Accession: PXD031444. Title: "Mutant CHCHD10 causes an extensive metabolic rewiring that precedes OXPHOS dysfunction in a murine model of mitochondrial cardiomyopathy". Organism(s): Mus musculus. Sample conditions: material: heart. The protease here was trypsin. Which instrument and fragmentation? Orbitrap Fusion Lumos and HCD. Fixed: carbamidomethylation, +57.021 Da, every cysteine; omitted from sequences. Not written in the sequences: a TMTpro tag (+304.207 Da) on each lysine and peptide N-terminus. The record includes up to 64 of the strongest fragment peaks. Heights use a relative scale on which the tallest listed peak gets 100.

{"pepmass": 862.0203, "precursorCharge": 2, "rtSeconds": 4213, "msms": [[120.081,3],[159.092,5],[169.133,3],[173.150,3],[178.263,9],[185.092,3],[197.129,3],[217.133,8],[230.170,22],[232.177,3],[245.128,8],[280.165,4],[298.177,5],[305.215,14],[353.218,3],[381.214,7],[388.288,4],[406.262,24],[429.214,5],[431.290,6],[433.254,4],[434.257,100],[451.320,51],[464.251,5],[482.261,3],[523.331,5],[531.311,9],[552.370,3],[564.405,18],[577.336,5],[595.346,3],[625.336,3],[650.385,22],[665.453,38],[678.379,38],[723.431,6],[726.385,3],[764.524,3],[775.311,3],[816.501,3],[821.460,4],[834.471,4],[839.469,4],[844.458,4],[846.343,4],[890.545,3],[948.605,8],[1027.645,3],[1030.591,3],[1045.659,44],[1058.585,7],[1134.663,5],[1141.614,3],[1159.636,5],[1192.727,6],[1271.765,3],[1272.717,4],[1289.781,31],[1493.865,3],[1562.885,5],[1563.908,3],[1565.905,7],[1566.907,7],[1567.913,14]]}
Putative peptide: EPFPSPVTIK [firm]
Modified residues: only the fixed ones
Chemical formula: C69[13C]14H133N13[15N]4O21
Calculated mass: 1722.0213 Da
Error: +2.8 ppm
Matched intensity: 78%
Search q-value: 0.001
Protein's organism: Mus musculus
Measured neutral mass: 1722.026 Da
Cleavage: one end was not made by the enzyme
Fragment annotation:
F immonium	120.081
int. PV-CO	169.133
int. PS	185.092
int. PV	197.129
int. PF-CO	217.133
int. PF	245.128
int. PVT-H2O	280.165
int. PVT	298.177
cleaved tag	305.215
int. PSPV	381.214
a1	406.262
int. PFPS	429.214
y5^2	431.290
b1	434.257
y1	451.320
int. PSPVT	482.261
y7^2	523.331
b2	531.311
y2	564.405
int. PSPVTI	595.346
int. PFPSPV	625.336
a3	650.385
y3	665.453
b3	678.379
y4	764.524
b5-H2O	844.458
y6	948.605
y7-H2O	1027.645
a7	1030.591
y7	1045.659
b7	1058.585
b8-H2O	1141.614
b8	1159.636
y8	1192.727
y9-H2O	1271.765
b9	1272.717
y9	1289.781